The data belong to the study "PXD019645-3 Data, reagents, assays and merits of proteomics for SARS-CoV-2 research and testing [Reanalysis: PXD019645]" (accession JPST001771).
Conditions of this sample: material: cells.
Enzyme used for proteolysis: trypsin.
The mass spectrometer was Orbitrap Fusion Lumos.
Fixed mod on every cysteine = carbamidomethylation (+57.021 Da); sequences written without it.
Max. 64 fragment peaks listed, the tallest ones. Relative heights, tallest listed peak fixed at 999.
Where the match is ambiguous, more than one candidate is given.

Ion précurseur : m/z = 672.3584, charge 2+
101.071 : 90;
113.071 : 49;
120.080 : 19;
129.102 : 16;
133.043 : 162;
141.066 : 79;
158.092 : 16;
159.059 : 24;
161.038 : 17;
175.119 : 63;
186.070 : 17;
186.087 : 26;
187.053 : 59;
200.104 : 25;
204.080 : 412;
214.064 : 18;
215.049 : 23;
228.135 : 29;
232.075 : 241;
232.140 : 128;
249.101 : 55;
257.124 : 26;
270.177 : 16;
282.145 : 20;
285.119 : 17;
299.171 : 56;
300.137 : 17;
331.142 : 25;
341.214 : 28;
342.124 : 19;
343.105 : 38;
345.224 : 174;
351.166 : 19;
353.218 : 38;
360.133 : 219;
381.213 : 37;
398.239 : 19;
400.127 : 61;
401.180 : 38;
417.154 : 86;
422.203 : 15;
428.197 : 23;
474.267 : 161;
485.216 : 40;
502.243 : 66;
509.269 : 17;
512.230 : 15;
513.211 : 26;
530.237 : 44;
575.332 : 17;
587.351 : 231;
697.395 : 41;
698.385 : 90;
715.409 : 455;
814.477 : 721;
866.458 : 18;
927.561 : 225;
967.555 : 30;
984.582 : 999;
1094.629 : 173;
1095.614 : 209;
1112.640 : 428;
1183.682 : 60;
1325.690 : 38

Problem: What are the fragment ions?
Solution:
  175.119 y1
  232.140 y2
  345.224 y3
  474.267 y4
  587.351 y5
  715.409 y6
  814.477 y7
  927.561 y8
  984.582 y9
  1112.640 y10
  1183.682 y11
  232.075 b2
  360.133 b3
  417.154 b4
  530.237 b5
  158.092 y1-NH3
  697.395 y6-H2O
  698.385 y6-NH3
  967.555 y9-NH3
  1094.629 y10-H2O
  1095.614 y10-NH3
  214.064 b2-H2O
  342.124 b3-H2O
  343.105 b3-NH3
  400.127 b4-NH3
  512.230 b5-H2O
  513.211 b5-NH3
  133.043 a1
  204.080 a2
  502.243 a5
  186.087 QG internal
  200.104 AQ internal
  228.135 VQ internal
  257.124 AQG internal
  299.171 QGL internal
  398.239 QGLV internal
  101.071 immonium Q

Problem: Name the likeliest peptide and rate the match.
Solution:
1) CAQGLVQLEIGR (0.99)

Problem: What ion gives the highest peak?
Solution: The signal at m/z 984.582 is annotated y9: the last 9 residues (GLVQLEIGR), charge 1+.

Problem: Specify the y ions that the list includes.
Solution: y1, y2, y3, y4, y5, y6, y7, y8, y9, y10 and y11.